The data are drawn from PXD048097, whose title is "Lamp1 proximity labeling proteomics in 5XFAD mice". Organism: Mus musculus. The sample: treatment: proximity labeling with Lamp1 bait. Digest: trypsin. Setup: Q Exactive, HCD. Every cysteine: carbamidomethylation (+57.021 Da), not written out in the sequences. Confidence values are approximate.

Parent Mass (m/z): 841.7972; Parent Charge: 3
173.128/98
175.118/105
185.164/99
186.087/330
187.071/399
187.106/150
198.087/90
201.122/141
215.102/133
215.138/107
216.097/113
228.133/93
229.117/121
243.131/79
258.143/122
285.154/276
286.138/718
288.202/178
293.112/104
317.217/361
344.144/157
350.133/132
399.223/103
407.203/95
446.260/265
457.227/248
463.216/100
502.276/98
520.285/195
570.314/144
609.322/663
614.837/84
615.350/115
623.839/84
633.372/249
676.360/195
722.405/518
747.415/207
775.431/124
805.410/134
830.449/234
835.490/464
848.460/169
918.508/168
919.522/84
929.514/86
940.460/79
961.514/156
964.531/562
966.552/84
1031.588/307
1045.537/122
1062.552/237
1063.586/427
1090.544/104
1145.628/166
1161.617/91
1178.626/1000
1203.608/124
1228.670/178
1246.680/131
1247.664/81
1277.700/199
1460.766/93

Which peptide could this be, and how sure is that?
GQ(+0.98)VLPAHTLLNTVDVELIYEGIK 0.95

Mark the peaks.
{"int TV-CO": 173.128, "b2": 187.071, "int VD-CO": 187.106, "int NT-H2O": 198.087, "int TV": 201.122, "int VD": 215.102, "int TL": 215.138, "int NT": 216.097, "int LN": 228.133, "int Q(+0.98)V": 229.117, "int EL": 243.131, "a3": 258.143, "b3": 286.138, "int YE": 293.112, "y3": 317.217, "int DVE": 344.144, "int YEG": 350.133, "b4": 399.223, "int PAHT": 407.203, "y4": 446.260, "int DVEL": 457.227, "int IYEG": 463.216, "int PAHTL": 520.285, "y5": 609.322, "b12-H2O 2+": 614.837, "b12 2+": 623.839, "int PAHTLL": 633.372, "y6": 722.405, "b8": 805.410, "y7": 835.490, "b9": 918.508, "y8": 964.531, "b10": 1031.588, "y9": 1063.586, "b11": 1145.628, "y10-NH3": 1161.617, "y10": 1178.626, "b12-H2O": 1228.670, "b12": 1246.680, "y11": 1277.700, "b14": 1460.766}

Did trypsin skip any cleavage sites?
The peptide contains none.

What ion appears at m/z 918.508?
m/z 918.508 = b9; the first 9 residues (GQVLPAHTL), charge 1+.

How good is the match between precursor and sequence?
theoretical_mz=841.7950; error=+2.6 ppm.